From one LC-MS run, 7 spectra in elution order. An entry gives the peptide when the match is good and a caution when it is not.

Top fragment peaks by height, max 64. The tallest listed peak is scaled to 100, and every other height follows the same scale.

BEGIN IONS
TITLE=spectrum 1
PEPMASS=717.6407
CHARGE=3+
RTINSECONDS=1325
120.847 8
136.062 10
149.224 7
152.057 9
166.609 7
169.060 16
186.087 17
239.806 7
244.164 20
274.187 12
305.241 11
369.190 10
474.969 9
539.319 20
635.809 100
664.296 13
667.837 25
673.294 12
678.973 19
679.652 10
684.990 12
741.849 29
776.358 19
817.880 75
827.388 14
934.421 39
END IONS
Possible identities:
1) GQSQTS(ph)PDHRSDTSSPEVR, 0.90
Monoisotopic mass: 2149.9026 Da; Explained intensity: 46%; Bond coverage: 4 of 18; Source protein: Serine/arginine repetitive matrix protein 2 (SRRM2, Q9UQ35); Observed mass: 2149.900 Da
Labelled peaks: y2 (274.19); y11 2+ (635.81); y13 2+ (741.85); b2 (186.09); y14-H3PO4 2+ (776.36); y17-H3PO4 2+ (934.42); b2-NH3 (169.06); precursor-H3PO4 3+ (684.99)

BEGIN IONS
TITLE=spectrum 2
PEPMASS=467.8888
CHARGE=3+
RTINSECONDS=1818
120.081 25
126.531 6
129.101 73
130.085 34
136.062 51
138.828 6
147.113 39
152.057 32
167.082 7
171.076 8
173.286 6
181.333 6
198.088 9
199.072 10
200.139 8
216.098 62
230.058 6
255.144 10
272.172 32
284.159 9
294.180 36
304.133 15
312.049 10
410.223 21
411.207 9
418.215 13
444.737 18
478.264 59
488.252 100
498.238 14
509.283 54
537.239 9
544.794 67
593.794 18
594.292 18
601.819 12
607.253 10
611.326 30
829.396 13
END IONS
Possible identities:
1) TNLSGRQS(ph)PSFK, 0.95
Monoisotopic mass: 1400.6449 Da; Explained intensity: 60%; Bond coverage: 5 of 11; Source protein: Serine/threonine-protein phosphatase 4 regulatory subunit 3A (PPP4R3A, Q6IN85); Observed mass: 1400.645 Da
Labelled peaks: y1 (147.11); y2 (294.18); y4 (478.26); y9 2+ (537.24); b2 (216.10); y1-H2O (129.10); y1-NH3 (130.09); y8-H3PO4 2+ (444.74); y9-H3PO4 2+ (488.25); y10-H3PO4 2+ (544.79); y11-H3PO4 2+ (601.82); b2-H2O (198.09); b2-NH3 (199.07); b6-H2O (611.33); imm(F) (120.08)

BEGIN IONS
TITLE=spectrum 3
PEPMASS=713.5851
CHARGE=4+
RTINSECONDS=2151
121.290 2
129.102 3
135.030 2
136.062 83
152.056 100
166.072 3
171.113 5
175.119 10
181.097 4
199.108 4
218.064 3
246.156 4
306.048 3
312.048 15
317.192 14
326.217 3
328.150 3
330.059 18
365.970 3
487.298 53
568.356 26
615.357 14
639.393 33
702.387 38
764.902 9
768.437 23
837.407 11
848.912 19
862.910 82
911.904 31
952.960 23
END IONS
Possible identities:
1) LRGAVAAEGAS(ph)DTEREEPTESQGLAAR, 0.85
2) LRGAVAAEGASDT(ph)EREEPTESQGLAAR, 0.05
Monoisotopic mass: 2850.3145 Da; Explained intensity: 55%; Bond coverage: 11 of 26; Source protein: PHD and RING finger domain-containing protein 1 (PHRF1, Q9P1Y6); Observed mass: 2850.311 Da
Labelled peaks for the first candidate: y1 (175.12); y2 (246.16); y3 (317.19); y5 (487.30); y6 (615.36); y7 (702.39); y15 2+ (837.41); b6 (568.36); b7 (639.39); b8 (768.44); b17 2+ (911.90); b17-H3PO4 2+ (862.91); internal-AV (171.11); internal-PT-H2O (181.10); internal-PT (199.11); internal-EPT (328.15)

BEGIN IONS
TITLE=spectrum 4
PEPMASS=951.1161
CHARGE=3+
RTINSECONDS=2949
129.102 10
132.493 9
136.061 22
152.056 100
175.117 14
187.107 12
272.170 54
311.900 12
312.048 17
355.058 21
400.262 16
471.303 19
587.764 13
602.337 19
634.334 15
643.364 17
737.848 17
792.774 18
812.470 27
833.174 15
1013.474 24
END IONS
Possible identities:
1) SVISHSVTSDMQTIEQES(ph)PIMAKPR, 0.80
2) SVISHSVTSDMQT(ph)IEQESPIMAKPR, 0.05
3) none of these, 0.15
Source protein: ADP-ribosylation factor GTPase-activating protein 3 (ARFGAP3, Q9NP61); Observed mass: 2850.326 Da
Labelled peaks for the first candidate: y1 (175.12); y2 (272.17); y3 (400.26); y4 (471.30); y5 (602.34); y7 (812.47); b2 (187.11); b10 (1013.47); y11-H3PO4 2+ (634.33)

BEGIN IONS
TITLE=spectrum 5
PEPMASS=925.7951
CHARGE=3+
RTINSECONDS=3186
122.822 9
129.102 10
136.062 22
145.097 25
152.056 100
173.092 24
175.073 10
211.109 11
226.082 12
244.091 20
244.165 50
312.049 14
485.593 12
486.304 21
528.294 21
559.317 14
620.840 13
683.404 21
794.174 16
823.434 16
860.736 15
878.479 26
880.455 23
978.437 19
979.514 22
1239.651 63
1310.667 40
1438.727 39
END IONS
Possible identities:
1) TASAETPRPSQLAQPSPFQLS(ph)ASVPK, 0.45
2) TASAETPRPSQLAQPSPFQLSAS(ph)VPK, 0.40
3) none of these, 0.15
Source protein: Signal-induced proliferation-associated 1-like protein 3 (SIPA1L3, O60292); Observed mass: 2774.363 Da
Labelled peaks for the first candidate: y2 (244.17); b2 (173.09); b13 (1310.67); b14 (1438.73); y1-H2O (129.10); y7-H3PO4 (683.40); y10-H3PO4 2+ (528.29); a2 (145.10)

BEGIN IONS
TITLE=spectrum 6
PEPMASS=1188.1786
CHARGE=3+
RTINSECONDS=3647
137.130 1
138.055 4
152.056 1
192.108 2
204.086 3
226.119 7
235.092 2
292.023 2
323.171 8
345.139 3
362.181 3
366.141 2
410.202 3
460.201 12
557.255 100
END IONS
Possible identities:
1) (pyro)-QLHLEGASLELSDDDTESKTS(ph)DVNETQPPQSE, 0.10
2) (pyro)-QLHLEGASLELSDDDTES(ph)KTSDVNETQPPQSE, 0.10
3) (pyro)-QLHLEGASLELS(ph)DDDTESKTSDVNETQPPQSE, 0.10
4) (pyro)-QLHLEGASLELSDDDTESKT(ph)SDVNETQPPQSE, 0.05
5) none of these, 0.65
Observed mass: 3561.514 Da
Labelled peaks for the first candidate: y2 (235.09); y4 (460.20); y5 (557.26); b3 (362.18); b8 2+ (410.20); y3-H2O (345.14); internal-QP (226.12); internal-QPP (323.17)

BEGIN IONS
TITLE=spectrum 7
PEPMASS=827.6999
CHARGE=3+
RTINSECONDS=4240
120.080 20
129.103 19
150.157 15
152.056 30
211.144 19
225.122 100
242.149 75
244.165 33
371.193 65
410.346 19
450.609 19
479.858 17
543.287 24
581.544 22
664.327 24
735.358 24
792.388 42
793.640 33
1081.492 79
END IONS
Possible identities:
1) (ac)-SLQYGAEETPLAGS(ph)YGAADSFPK, 0.85
2) none of these, 0.15
Monoisotopic mass: 2480.0785 Da; Explained intensity: 74%; Bond coverage: 5 of 22; Source protein: Ras-related GTP-binding protein C (RRAGC, Q9HB90); Observed mass: 2480.078 Da
Labelled peaks: y2 (244.17); y6 (664.33); y7 (735.36); y8 (792.39); b3 (371.19); y1-H2O (129.10); y11-H3PO4 (1081.49); b2-H2O (225.12); internal-PL (211.14); internal-LQ (242.15); imm(F) (120.08)

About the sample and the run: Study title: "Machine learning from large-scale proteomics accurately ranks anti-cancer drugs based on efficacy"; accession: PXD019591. Taxonomy: Homo sapiens. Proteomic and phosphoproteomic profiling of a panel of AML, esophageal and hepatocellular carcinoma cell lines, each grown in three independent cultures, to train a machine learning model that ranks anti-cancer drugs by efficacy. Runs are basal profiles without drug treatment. Sample conditions: material: cancer cell line. Protease for the digest: trypsin. The data come from Q Exactive Plus.